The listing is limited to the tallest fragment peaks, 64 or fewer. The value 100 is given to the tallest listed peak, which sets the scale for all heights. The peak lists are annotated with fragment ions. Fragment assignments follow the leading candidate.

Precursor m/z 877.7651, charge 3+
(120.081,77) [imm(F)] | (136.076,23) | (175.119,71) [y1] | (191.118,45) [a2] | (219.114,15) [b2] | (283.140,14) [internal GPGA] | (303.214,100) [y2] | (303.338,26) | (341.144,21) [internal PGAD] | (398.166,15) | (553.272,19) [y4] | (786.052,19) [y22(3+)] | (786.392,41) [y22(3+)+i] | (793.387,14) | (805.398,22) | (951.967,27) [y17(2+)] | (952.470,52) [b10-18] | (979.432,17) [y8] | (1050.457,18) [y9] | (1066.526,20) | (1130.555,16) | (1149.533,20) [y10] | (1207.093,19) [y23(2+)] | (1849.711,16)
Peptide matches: {"AFGPGADILQQAELAVASHSDC(+47.98)VKR": "tentative, 40%"}
Observed mass: 2630.273 Da

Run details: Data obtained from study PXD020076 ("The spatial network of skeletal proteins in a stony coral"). Species of origin: Stylophora pistillata. Bleached skeletal powder cross-linked with BS3 (5 or 10 mM), decalcified in 0.5 M EDTA into soluble and insoluble fractions, SDS-PAGE stacked, in-gel trypsin digestion; C18 reversed-phase LC-MS/MS on Q Exactive HF, cross-link search. Conditions of this sample: material: skeleton (cleaned skeletal powder); treatment: BS3 cross-linking; extract: EDTA-soluble skeletal organic matrix. The peptides result from digestion with trypsin. Acquisition was done on Q Exactive HF.